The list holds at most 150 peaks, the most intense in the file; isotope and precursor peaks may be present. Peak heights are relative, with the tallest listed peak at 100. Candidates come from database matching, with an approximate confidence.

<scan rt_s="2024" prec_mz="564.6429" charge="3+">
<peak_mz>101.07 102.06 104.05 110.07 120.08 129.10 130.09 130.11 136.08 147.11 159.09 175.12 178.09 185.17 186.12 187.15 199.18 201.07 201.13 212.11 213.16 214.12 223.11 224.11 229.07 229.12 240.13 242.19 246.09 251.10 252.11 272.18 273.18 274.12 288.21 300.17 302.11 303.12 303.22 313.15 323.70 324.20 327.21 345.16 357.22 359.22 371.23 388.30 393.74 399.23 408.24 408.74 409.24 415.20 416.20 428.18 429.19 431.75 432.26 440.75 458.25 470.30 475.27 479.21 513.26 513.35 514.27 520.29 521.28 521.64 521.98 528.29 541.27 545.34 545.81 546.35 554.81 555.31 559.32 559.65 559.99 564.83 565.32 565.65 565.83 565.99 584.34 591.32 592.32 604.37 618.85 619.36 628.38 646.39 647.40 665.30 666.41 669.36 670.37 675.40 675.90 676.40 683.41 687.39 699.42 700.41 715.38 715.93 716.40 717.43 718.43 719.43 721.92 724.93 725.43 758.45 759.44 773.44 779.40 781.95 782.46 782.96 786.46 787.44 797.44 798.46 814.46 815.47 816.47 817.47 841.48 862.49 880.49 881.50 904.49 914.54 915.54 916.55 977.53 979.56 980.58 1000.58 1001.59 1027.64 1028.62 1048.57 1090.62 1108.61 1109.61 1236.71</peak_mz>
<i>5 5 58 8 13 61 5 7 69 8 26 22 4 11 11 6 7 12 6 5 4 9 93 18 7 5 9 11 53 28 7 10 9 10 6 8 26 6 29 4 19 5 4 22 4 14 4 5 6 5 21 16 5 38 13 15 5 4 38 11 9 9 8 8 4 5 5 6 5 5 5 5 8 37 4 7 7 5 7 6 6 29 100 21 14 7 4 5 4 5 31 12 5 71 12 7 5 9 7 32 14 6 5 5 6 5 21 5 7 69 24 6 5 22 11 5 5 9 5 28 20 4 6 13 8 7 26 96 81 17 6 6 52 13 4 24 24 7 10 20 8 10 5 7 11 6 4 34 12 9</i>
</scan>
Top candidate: unassigned
Measured neutral mass: 1690.907 Da

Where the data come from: The study covers Nitratidesulfovibrio vulgaris str. Hildenborough and Methanococcus maripaludis S2. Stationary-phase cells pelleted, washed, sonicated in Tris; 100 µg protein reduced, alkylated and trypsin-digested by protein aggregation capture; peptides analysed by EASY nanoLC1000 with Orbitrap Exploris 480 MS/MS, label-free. Experimental condition: material: whole cells; medium: CCMA medium, anaerobic, 37 °C; time: stationary phase. Proteins were proteolysed with trypsin. Mass spectrometer: Orbitrap Exploris 480. Fragmentation method: HCD.